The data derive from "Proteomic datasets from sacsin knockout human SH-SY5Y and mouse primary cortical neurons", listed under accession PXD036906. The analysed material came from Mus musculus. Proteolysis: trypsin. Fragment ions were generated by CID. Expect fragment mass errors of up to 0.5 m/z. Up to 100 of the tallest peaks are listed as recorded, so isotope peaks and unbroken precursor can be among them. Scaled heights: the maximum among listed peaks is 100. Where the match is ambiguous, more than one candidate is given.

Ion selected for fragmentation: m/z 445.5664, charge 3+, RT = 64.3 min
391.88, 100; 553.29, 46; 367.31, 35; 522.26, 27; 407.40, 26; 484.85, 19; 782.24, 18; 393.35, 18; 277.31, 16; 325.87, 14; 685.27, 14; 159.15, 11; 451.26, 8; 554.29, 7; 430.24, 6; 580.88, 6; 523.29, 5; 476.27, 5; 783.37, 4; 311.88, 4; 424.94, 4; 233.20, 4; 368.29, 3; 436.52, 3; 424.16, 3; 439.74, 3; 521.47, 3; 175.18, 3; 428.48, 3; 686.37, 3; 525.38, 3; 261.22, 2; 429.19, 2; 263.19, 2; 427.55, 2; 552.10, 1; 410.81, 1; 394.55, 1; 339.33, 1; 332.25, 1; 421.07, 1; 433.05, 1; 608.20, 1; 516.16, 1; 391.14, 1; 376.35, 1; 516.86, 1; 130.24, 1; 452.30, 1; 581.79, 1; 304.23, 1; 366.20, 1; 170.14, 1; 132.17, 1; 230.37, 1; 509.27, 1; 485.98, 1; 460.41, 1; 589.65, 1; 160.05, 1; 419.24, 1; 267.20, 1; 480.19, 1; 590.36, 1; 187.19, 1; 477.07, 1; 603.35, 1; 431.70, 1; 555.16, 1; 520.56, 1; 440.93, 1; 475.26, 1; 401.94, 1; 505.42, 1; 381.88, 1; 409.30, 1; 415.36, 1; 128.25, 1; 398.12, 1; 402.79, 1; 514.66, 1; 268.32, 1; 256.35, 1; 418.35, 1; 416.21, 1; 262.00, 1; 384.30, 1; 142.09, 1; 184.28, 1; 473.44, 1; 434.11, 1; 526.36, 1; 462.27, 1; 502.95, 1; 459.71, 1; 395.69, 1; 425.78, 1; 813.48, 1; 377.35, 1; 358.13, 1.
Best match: (+229.16)-HWPYAFER
Est. probability: 99%
Mods: a TMT 6/10/11-plex tag on the N-terminus | Elemental formula: C62[13C]4H88N15[15N]O14 | Theoretical neutral mass: 1333.6770 Da | Explained intensity: 77% | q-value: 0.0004 | Protein match: Aldo-keto reductase family 1 member A1 (Akr1a1, Q9JII6) | Neutral mass: 1333.677 Da | Termini: one end was not made by the enzyme | Residues the ladder does not order: F6-E7
Marked peaks:
  159.15 imm W
  175.18 y(1)
  277.31 b(2)^2
  325.87 b(3)^2
  367.31 b(1)
  368.29 b(1)+i
  391.88 y(6)^2
  407.40 b(4)^2
  451.26 y(3)
  452.30 y(3)+i
  484.85 y(7)^2
  522.26 y(4)
  523.29 y(4)+i
  525.38 a(2)
  553.29 b(2)
  554.29 b(2)+i
  580.88 b(7)^2
  685.27 y(5)
  686.37 y(5)+i
  782.24 y(6)
  783.37 y(6)+i